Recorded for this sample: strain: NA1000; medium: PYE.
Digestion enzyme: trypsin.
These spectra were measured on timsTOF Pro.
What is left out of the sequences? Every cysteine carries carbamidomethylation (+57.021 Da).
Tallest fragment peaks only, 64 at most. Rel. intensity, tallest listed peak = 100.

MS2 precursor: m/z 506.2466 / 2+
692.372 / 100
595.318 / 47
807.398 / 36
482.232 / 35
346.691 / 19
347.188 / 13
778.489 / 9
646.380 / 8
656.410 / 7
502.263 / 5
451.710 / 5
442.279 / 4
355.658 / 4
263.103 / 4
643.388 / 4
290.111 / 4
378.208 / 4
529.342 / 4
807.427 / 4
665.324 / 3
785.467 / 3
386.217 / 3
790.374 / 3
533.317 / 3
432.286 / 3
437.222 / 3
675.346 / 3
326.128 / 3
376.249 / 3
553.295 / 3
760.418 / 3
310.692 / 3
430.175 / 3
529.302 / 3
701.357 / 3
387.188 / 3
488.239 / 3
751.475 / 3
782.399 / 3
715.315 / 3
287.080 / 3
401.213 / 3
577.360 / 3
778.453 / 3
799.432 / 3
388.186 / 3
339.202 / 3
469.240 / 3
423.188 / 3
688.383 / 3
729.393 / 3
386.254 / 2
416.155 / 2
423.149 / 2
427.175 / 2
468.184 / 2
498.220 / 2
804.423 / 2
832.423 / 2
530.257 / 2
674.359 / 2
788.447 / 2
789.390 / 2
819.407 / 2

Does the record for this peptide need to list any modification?
No modifications to list.

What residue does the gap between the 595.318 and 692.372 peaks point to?
Gap of 97.054 observed, consistent with residue mass 97.053 for proline (P).

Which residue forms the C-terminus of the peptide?
Arginine, i.e. R.

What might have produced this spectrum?
GFDPLGSYR, 99%

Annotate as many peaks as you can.
m/z 482.23: y4
m/z 595.32: y5
m/z 692.37: y6
m/z 346.69: y6++
m/z 807.40: y7
m/z 530.26: b5
m/z 674.36: y6-H2O
m/z 675.35: y6-NH3
m/z 789.39: y7-H2O
m/z 790.37: y7-NH3
m/z 502.26: a5
m/z 263.10: int. FD